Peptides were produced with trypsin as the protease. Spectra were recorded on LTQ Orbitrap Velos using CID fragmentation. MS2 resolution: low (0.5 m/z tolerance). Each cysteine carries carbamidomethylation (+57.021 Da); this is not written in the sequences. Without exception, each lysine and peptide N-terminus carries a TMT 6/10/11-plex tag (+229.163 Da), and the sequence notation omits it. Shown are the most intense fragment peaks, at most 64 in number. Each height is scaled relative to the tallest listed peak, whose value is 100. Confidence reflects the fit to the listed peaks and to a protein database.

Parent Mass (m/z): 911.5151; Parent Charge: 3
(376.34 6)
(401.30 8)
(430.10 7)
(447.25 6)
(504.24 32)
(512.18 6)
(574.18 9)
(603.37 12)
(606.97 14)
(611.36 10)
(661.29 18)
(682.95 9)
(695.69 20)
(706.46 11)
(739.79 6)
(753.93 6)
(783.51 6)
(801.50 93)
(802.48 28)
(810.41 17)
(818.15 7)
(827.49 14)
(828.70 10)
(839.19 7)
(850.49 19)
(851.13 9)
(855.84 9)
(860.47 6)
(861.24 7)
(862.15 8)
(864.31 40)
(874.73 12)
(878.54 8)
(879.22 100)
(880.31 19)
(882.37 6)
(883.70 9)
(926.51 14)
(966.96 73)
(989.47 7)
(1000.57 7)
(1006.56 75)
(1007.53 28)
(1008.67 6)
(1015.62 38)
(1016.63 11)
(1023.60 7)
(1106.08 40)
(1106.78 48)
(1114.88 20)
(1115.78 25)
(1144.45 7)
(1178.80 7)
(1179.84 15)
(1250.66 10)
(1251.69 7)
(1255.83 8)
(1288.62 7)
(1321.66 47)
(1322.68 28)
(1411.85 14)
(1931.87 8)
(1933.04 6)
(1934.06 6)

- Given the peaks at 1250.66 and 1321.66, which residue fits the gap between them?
  The two peaks differ by 71.00; this matches alanine (A), residue mass 71.04.

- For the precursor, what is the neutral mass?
  In daltons, 2731.523, from (m/z − 1.00728) × 3.

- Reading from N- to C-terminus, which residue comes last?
  Lysine, written K.

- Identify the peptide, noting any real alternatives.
  AEPPADPVPFAPLSVDVPTVGAK
Confidence in the match: almost certain
Alternatives: none

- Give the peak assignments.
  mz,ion
376.34,y1 +K
447.25,y2 +A
504.24,y3 +G
603.37,y4 +V
801.50,y6 +PT
401.30,y6^2+
1015.62,y8 +DV
1411.85,y12
706.46,y12^2+
864.31,y15^2+ +PFA
810.41,b6
1006.56,b8 +PV
1250.66,b10 +PF
1321.66,b11 +A
661.29,b11^2+
966.96,b17^2+
783.51,y6-H2O
850.49,b15-H2O^2+
1106.08,b20-H2O^2+
802.48,y6 M+1
1007.53,b8 M+1
1016.63,y8 M+1
1251.69,b10 M+1
1322.68,b11 M+1

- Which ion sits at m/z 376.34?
  That's y1 at m/z 376.34, in other words the last residue (K), charge 1+.

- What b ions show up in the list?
  b6, b8, b10, b11 and b17.